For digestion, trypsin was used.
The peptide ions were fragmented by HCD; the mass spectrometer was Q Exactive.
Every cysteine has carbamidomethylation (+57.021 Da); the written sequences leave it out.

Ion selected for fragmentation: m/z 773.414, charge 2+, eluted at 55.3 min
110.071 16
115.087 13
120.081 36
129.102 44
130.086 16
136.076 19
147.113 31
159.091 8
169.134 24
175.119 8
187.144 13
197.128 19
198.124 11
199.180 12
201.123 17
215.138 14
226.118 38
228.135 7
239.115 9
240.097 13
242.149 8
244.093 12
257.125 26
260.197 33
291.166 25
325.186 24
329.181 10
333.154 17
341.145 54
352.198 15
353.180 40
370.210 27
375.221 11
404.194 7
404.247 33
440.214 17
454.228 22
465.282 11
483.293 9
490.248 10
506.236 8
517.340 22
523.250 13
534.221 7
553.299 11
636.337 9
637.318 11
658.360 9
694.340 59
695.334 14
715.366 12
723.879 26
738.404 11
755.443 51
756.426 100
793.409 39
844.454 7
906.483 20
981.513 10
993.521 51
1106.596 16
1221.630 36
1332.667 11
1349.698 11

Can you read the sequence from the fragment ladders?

The precursor appears at m/z 773.414 with charge 2+; its neutral mass is 1544.813 Da.

y ladder from the C-terminus, baseline water + proton = 19.018:
y1 147.113: +128.095 = K
y2 260.197: +113.084 = L/I
y3 375.221: +115.024 = D
y4 490.248: +115.027 = D
y5 637.318: +147.070 = F
y6 694.340: +57.022 = G
y7 793.409: +99.069 = V
y8 906.483: +113.074 = L/I
y9 993.521: +87.038 = S
y10 1106.596: +113.075 = L/I
y11 1221.630: +115.034 = D
y12 1349.698: +128.068 = Q
Subtract the last y ion from the whole peptide (MH+): 196.12 = a gap that could be P + V

The b series is read from the N-terminus and starts from a proton (1.007):
b2 197.128: +196.121 = a gap that could be P + V
b3 325.186: +128.058 = Q
b4 440.214: +115.028 = D
b5 553.299: +113.085 = L/I

So far the sequence reads [196.121 Da]QDLSLVGFDDLK, with masses in place of the unread parts. Any L could be I.

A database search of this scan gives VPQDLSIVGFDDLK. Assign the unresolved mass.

- VP: calculated 196.121, observed 196.121
The whole peptide comes to 1544.809 Da, against 1544.813 measured.

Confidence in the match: 0.99
Fragment matches: 120.081 (imm(F)) | 129.102 (y1-H2O+) | 130.086 (y1-NH3+) | 147.113 (y1+) | 169.134 (a2+) | 197.128 (b2+) | 260.197 (y2+) | 325.186 (b3+) | 341.145 (internal PQD) | 375.221 (y3+) | 440.214 (b4+) | 454.228 (internal PQDL) | 490.248 (y4+) | 553.299 (b5+) | 637.318 (y5+) | 694.340 (y6+) | 715.366 (y13-NH3++) | 723.879 (y13++) | 793.409 (y7+) | 906.483 (y8+) | 993.521 (y9+) | 1106.596 (y10+) | 1221.630 (y11+) | 1332.667 (y12-NH3+) | 1349.698 (y12+)